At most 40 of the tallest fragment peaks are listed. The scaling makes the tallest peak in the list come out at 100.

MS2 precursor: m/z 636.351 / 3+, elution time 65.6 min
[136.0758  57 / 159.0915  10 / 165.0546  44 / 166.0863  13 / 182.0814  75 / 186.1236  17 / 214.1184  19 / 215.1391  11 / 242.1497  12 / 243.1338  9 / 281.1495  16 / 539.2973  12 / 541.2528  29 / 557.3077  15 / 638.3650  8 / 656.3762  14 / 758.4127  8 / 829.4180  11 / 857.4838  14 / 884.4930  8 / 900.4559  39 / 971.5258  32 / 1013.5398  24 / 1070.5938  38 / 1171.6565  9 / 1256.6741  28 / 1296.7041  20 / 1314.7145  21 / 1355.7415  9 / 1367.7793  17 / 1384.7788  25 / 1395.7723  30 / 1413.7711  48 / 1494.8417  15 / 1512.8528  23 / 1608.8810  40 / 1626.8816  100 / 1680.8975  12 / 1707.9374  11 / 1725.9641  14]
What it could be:
- ELKWVSSSLRQVVNVY (prob. 99%)
PTMs: none
Chemical formula: C87H139N23O25
Calculated monoisotopic mass: 1906.0312 Da
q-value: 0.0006
Precursor neutral mass: 1906.031 Da
Order taken from the database: E1-L2, K3-W4, S6-Q11
Annotation: 182.0814: y1, 281.1495: y2, 243.1338: b2, 557.3077: b4, 656.3762: b5, 1314.7145: b11, 1413.7711: b12, 1512.8528: b13, 1626.8816: b14, 1725.9641: b15, 638.3650: b5-H2O, 1296.7041: b11-H2O, 1395.7723: b12-H2O, 1494.8417: b13-H2O, 1608.8810: b14-H2O, 215.1391: a2, 186.1236: internal-VN-CO, 214.1184: internal-VN, 136.0758: immonium Y, 159.0915: immonium W

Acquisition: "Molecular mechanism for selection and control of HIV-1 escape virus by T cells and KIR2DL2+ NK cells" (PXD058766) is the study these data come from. Species listed for the study: Homo sapiens and Human immunodeficiency virus 1. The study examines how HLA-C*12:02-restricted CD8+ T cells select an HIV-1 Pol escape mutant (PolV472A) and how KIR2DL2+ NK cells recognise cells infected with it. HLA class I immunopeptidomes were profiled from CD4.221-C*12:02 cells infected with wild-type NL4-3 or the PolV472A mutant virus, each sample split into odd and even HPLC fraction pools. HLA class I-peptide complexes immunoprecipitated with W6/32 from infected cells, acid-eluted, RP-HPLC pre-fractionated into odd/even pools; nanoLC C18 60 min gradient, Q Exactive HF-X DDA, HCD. The spectra come from peptides that were not subjected to protease digestion.